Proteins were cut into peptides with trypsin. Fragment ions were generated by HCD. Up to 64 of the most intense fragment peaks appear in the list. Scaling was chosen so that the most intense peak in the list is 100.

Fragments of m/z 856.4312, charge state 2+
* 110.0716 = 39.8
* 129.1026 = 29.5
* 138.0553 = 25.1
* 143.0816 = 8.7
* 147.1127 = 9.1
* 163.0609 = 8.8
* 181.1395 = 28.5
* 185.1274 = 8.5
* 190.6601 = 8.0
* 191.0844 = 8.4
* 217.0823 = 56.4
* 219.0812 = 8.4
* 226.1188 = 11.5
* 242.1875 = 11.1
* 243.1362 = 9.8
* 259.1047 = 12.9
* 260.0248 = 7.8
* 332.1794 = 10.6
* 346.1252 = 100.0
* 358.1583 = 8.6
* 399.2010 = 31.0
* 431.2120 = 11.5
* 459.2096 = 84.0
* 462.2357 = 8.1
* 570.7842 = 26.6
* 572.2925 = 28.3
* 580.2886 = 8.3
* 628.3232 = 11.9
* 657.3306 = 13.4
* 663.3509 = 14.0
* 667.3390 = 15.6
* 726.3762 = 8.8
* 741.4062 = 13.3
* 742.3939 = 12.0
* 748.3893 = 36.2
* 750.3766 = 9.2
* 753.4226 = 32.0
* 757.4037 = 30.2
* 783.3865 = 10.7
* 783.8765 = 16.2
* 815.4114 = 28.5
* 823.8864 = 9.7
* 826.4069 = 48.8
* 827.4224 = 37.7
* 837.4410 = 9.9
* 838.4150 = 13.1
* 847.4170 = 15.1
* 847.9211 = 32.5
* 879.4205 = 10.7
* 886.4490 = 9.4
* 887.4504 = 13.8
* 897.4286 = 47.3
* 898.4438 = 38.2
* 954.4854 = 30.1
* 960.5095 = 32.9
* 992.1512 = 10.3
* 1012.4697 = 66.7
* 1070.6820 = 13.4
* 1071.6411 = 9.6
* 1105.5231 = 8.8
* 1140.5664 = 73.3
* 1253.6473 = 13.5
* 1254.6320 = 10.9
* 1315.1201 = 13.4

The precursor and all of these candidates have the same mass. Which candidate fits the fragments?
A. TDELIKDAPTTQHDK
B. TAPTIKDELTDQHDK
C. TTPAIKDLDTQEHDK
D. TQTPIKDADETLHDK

It's A: TDELIKDAPTTQHDK.

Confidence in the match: 99%
Assigned peaks: imm H = 110.0716 | y(1)-18 = 129.1026 | y(1) = 147.1127 | b(2) = 217.0823 | internal IK = 242.1875 | internal EL = 243.1362 | b(3) = 346.1252 | internal DEL = 358.1583 | y(3) = 399.2010 | a(4) = 431.2120 | b(4) = 459.2096 | y(10)(2+) = 570.7842 | b(5) = 572.2925 | b(12)(2+) = 657.3306 | y(13)(2+) = 748.3893 | b(14)(2+) = 783.3865 | b(7) = 815.4114 | y(7) = 826.4069 | p-18(2+) = 847.4170 | p-17(2+) = 847.9211 | y(8)-18 = 879.4205 | b(8) = 886.4490 | y(8) = 897.4286 | y(9) = 1012.4697 | y(10) = 1140.5664 | y(11) = 1253.6473